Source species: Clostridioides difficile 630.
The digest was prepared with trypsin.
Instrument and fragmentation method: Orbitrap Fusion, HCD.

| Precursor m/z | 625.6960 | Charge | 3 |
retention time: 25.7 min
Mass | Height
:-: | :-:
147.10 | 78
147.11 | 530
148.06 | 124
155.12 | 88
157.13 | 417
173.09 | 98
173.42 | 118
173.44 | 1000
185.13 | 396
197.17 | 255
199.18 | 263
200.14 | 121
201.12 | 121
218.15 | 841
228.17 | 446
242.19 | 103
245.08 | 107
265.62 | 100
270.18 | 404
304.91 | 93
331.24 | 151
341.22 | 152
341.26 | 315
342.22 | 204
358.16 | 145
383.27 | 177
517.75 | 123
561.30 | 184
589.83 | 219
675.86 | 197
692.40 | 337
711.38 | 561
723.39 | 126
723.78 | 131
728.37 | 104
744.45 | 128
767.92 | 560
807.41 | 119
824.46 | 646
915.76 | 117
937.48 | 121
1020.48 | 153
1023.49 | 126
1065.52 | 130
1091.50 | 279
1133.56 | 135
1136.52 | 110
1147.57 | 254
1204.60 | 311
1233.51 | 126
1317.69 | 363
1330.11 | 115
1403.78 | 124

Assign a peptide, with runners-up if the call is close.
VKLIAGDDRYATAVAIAK 0.99

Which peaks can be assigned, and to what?
- y2, 218.15
- y16++, 824.46
- y14++, 711.38
- y15++, 767.92
- y1, 147.11
- b2, 228.17
- b3, 341.26
- y11++, 589.83
- y13++, 675.86
- y3, 331.24
- y8, 744.45
- y2-H2O, 200.14
- y2-NH3, 201.12

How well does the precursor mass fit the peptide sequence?
The calculated m/z equals 625.6948; accordingly, the error equals +1.9 ppm.

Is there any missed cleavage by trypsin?
Missed cleavage count: 2; located after K2 and R9.